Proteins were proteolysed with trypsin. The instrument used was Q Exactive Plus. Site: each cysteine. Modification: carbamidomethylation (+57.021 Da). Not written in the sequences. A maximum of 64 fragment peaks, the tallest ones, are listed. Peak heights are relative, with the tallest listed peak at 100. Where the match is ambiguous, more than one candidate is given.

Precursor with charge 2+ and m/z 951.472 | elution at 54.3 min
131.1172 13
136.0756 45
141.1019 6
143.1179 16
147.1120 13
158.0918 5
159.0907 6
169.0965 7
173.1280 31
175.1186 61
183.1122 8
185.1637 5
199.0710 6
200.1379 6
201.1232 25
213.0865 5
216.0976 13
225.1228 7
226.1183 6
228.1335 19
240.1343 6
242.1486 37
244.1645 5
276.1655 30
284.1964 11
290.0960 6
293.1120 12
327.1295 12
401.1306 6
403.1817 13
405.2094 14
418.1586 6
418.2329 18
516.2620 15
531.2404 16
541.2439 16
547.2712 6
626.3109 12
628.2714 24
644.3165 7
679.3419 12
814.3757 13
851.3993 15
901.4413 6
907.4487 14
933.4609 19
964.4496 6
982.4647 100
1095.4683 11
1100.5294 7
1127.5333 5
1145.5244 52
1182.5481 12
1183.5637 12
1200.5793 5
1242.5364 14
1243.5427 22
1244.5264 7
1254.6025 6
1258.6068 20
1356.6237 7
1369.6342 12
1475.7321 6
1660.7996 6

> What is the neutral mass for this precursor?
First m/z − 1.00728, then × 2: 1900.929 Da.

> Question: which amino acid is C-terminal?
Lysine, symbol K.

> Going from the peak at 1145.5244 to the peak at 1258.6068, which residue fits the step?
Observed difference: 113.0824. Matching residue: leucine or isoleucine (L/I). Residue mass: 113.0841.

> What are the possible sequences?
1. IQSSDLLYPASVSCYAK (99%)

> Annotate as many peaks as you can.
136.0756 immonium Y, 141.1019 internal PA-CO, 147.1120 y1, 169.0965 internal PA, 200.1379 y2-H2O, 201.1232 y2-NH3, 216.0976 internal QS, 225.1228 b2-NH3, 242.1486 b2, 290.0960 internal SSD, 403.1817 internal SSDL, 531.2404 b5, 541.2439 y4, 626.3109 b6-H2O, 628.2714 y5, 644.3165 b6, 814.3757 y7, 964.4496 y9-H2O, 982.4647 y9, 1127.5333 y10-H2O, 1145.5244 y10, 1258.6068 y11, 1660.7996 y15

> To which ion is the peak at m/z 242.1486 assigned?
At m/z 242.1486 the ion is b2, which denotes the first 2 residues (IQ), charge 1+.

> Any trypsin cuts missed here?
Count: 0.